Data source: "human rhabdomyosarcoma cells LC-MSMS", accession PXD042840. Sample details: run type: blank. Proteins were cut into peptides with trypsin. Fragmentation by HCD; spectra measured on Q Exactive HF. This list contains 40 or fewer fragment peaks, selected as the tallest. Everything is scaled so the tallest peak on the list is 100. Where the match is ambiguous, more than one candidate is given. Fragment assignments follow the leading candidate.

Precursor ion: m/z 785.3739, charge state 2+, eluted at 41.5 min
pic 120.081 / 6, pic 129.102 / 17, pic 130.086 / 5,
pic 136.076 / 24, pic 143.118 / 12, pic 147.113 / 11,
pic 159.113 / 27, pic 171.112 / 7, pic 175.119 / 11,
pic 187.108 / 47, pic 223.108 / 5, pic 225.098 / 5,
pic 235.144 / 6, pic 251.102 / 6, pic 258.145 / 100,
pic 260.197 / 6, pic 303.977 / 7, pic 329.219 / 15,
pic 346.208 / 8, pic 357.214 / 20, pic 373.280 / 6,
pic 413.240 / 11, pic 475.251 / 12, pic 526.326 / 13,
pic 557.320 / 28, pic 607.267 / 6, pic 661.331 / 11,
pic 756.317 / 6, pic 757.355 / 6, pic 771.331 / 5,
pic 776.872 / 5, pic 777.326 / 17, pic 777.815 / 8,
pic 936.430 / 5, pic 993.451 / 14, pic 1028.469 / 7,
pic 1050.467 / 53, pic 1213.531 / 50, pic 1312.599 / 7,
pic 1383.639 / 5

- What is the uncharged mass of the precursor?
  (m/z − 1.00728) × 2 = 1568.733 Da.

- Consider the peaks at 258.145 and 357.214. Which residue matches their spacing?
  A difference of 99.069 is observed; it matches valine (V), residue mass 99.068.

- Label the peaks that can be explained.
  147.113 is y1, 346.208 is y3, 475.251 is y4, 661.331 is y5, 936.430 is y8, 993.451 is y9, 1050.467 is y10, 1213.531 is y11, 607.267 is y11^2+, 1312.599 is y12, 1383.639 is y13, 187.108 is b2, 258.145 is b3, 357.214 is b4, 129.102 is y1-H2O, 130.086 is y1-NH3, 159.113 is a2, 329.219 is a4, 143.118 is int. VA-CO, 171.112 is int. VA, 136.076 is imm. Y

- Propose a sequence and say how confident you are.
  1) SVAVYGGGSMWEQAK - 0.99

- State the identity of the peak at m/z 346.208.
  The peak at m/z 346.208 is the ion y3, which here means the last 3 residues (QAK), charge 1+.

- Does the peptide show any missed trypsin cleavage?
  It has none.

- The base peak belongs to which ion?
  For m/z 258.145, the assignment is b3: the first 3 residues (SVA), charge 1+.

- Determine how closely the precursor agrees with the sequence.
  A theoretical m/z of 785.3719 puts the error at +2.5 ppm.